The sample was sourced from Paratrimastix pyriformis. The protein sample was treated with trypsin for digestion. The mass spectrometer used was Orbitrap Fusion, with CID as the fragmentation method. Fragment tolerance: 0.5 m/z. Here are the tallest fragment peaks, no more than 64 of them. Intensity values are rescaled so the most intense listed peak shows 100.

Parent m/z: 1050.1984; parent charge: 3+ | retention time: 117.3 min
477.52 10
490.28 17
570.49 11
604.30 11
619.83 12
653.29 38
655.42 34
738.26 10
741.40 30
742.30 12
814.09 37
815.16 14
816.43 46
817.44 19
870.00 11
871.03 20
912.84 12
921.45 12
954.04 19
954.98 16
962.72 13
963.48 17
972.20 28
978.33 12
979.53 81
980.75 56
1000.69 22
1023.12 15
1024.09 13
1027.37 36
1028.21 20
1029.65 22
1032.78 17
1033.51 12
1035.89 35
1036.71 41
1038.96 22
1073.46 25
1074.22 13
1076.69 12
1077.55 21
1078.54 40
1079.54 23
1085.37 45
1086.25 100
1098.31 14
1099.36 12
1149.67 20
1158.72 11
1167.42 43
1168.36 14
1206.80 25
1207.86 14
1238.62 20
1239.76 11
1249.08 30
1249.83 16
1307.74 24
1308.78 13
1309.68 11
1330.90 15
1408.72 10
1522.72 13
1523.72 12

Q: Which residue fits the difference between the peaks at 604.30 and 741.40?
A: With a residue mass of 137.06, histidine (H) matches the gap of 137.10.

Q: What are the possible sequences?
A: [+229.1629]-FQVHPDWVATTDNTTGAVYYYNK[+229.1629], 99%

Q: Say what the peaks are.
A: [(490.28, "y2+"), (653.29, "y3+"), (816.43, "y4+"), (979.53, "y5+"), (1078.54, "y6+"), (1149.67, "y7+"), (1307.74, "y9+"), (1408.72, "y10+"), (1522.72, "y11+"), (870.00, "y13++"), (604.30, "b3+"), (741.40, "b4+"), (477.52, "b6++"), (570.49, "b7++"), (1238.62, "b8+"), (619.83, "b8++"), (655.42, "b9++"), (814.09, "b12++"), (871.03, "b13++"), (921.45, "b14++"), (972.20, "b15++"), (1000.69, "b16++"), (1035.89, "b17++"), (1085.37, "b18++"), (1167.42, "b19++"), (1249.08, "b20++"), (1076.69, "b18-H2O++"), (742.30, "b4+ 13C"), (817.44, "y4+ 13C"), (1079.54, "y6+ 13C"), (1239.76, "b8+ 13C"), (1308.78, "y9+ 13C"), (1523.72, "y11+ 13C")]

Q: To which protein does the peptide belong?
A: WW domain-binding protein 4 (PAPYR_11147, A0ABQ8U4D9), residues 148 to 170.

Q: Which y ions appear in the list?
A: y2, y3, y4, y5, y6, y7, y9, y10, y11 and y13.

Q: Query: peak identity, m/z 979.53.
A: The peak at m/z 979.53 is y5+: the last 5 residues (YYYNK), charge 1+.